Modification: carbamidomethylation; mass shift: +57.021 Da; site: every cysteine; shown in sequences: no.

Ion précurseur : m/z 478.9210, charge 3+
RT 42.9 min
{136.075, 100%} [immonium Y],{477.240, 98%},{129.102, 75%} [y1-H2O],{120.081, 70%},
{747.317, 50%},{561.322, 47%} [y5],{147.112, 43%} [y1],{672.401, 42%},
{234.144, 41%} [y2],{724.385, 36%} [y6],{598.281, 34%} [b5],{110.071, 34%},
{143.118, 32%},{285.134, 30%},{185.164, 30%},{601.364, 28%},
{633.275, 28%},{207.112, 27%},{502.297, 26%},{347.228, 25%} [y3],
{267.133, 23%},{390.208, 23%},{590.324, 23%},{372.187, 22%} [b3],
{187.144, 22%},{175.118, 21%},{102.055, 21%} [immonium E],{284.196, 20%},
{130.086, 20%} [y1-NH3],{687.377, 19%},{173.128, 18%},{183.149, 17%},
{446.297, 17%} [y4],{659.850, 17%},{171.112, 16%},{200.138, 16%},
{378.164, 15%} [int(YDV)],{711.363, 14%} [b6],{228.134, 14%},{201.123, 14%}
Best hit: NKEPELYDVLSK (very strong)
Modified residues: none
Formula: C64H103N15O22
Share of listed intensity explained: 40%
Observed mass: 1433.741 Da
Order not fixed by the main ion series: N1-E3, P4-E5

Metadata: This sample is of Actinia fragacea origin. Conditions of this sample: material: nematocysts; extract: SDT buffer protein extract, trypsin digest. The sample was digested using trypsin. Instrument of acquisition: Q Exactive HF.